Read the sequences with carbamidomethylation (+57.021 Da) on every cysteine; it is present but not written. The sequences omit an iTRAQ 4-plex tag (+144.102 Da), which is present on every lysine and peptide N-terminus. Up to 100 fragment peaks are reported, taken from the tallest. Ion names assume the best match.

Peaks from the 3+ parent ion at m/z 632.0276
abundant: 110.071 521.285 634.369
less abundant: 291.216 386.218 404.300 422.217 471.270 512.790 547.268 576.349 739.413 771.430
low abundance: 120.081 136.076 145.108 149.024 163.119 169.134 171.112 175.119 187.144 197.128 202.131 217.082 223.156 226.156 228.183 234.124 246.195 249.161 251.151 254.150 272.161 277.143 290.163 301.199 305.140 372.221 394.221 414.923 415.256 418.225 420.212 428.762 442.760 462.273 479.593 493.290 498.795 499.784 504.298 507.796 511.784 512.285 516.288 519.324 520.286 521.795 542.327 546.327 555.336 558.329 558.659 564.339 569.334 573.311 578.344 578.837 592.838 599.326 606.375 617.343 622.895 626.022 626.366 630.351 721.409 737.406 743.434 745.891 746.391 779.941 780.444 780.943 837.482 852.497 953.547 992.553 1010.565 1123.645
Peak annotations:
110.071 imm. H
136.076 imm. Y
171.112 internal-IG
202.131 b1
223.156 internal-LH-CO
251.151 internal-LH
254.150 internal-IGT-H2O
272.161 internal-IGT
291.216 y1
386.218 b6^2+
394.221 a3
404.300 y2
422.217 b3
442.760 b7^2+
471.270 b8^2+
493.290 a4
512.790 b9-H2O^2+
519.324 y3
521.285 b4
521.795 b9^2+
569.334 b10-H2O^2+
576.349 y4
606.375 a5
626.022 precursor-H2O^3+
634.369 b5
739.413 y5
743.434 a6
745.891 b13^2+
746.391 b13^2+ isotope
771.430 b6
852.497 y6
953.547 y7
992.553 y8-H2O
1010.565 y8
1123.645 y9
Hits:
#1 GGYVLHIGTIYGDLK (99%)
Molecular formula: C83[13C]6H140N20[15N]2O23 | Monoisotopic mass: 1893.0604 Da | Protein: Alanine--tRNA ligase, cytoplasmic (AARS1, P49588) | Location: 570-584 | Species: Homo sapiens | Residues the ladder does not order: G2-Y3

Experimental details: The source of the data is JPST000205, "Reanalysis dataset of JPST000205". The sample is from Homo sapiens. iTRAQ 4-plex labelled peptides from HCT116 clones, SCX fractionation, reversed-phase LC-MS/MS on LTQ Orbitrap Velos with HCD (and CID) fragmentation. Conditions of this sample: strain: HCT116; material: cells; health: colorectal cancer; itraq mix: metastatic clone (116, 117) vs non-metastatic parent clone (114, 115). Digestion protease: trypsin. Run on LTQ Orbitrap Velos.